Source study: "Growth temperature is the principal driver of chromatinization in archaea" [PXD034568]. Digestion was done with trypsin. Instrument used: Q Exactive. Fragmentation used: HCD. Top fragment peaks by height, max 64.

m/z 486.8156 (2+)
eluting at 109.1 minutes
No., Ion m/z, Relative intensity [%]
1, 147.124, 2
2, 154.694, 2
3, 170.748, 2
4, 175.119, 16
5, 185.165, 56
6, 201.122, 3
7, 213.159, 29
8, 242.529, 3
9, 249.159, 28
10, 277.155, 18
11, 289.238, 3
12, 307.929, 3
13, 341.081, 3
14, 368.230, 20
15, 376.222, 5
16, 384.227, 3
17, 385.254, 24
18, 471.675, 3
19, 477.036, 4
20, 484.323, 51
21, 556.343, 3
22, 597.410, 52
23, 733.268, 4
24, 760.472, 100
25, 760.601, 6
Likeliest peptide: VIYIVPLR
How sure: 0.95
Monoisotopic mass: 971.6168 Da
Share of listed intensity explained: 90%
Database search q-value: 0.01
Precursor neutral mass: 971.617 Da
Labelled peaks: {"y1": 175.119, "y3": 385.254, "y4": 484.323, "y5": 597.410, "y6": 760.472, "b2": 213.159, "b3": 376.222, "y3-NH3": 368.230, "a2": 185.165, "IY-CO internal": 249.159, "IY internal": 277.155}